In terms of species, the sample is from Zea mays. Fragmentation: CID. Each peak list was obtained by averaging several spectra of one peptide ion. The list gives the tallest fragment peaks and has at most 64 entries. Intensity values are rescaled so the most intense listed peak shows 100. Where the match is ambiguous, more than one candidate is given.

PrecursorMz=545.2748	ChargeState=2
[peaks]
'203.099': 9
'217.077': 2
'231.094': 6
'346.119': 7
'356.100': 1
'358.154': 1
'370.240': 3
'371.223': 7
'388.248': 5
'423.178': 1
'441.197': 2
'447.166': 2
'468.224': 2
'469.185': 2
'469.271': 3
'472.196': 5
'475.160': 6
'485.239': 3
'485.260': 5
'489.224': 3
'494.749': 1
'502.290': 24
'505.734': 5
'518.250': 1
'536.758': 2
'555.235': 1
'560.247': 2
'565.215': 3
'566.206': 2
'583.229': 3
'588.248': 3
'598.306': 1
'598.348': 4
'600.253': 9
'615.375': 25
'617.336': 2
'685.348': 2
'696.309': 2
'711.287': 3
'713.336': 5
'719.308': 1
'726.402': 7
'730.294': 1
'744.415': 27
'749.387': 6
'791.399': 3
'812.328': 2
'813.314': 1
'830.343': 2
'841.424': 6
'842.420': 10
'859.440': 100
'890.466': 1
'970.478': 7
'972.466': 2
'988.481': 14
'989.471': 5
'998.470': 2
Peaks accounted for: a2 203.099; b2 231.094; b3 346.119; int DEL 358.154; y3-H2O 370.240; y3-NH3 371.223; y3 388.248; a4 447.166; int LNQL 469.271; int DELN 472.196; b4 475.160; y4-NH3 485.260; y8++ 494.749; y4 502.290; p-NH3++ 536.758; a5 560.247; b5 588.248; y5-NH3 598.348; y5 615.375; y6-H2O 726.402; y6 744.415; b7-H2O 812.328; b7-NH3 813.314; b7 830.343; y7-H2O 841.424; y7-NH3 842.420; y7 859.440; y8-H2O 970.478; y8 988.481; y8 iso1 989.471
Match: TEDELNQLK (99%)
Elemental formula: C45H76N12O19; Share of listed intensity explained: 81%; Cleavages seen: 7 of 8; Residues the ladder does not order: L8-K9